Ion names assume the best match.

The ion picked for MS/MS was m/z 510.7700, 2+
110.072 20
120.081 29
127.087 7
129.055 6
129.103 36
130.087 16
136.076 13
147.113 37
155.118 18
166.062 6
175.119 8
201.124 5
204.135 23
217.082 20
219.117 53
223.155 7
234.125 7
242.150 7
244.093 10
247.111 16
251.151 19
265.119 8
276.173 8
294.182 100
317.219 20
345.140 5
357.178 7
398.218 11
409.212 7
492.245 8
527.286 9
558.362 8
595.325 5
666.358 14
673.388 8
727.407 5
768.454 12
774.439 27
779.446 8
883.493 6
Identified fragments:
* 129.103 = y1-H2O
* 130.087 = y1-NH3
* 147.113 = y1
* 204.135 = y2
* 219.117 = a2
* 242.150 = int. GAI
* 244.093 = int. DGA
* 247.111 = b2
* 317.219 = y3
* 345.140 = int. TDGA
* 357.178 = int. DGAI
* 558.362 = y6
* 673.388 = y7
* 774.439 = y8
Top candidate: M(ox)VTDGAILGK (90%)
PTMs: oxidation on M1
Elemental formula: C43H77N11O15S
Calculated mass: 1019.5321 Da
Bonds covered: 6 of 9
Source protein: Histone-lysine N-methyltransferase 2C (KMT2C, Q8NEZ4)
Location: 1499-1508
Observed mass: 1019.525 Da
Stretches of unproven order: M1-V2, G5-I7

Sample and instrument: Derived from Homo sapiens. Conditions of this sample: strain: HEK293T; material: cells; method: Q Exactive, data-dependent MS/MS. Digested with trypsin. Spectra were acquired by HCD fragmentation.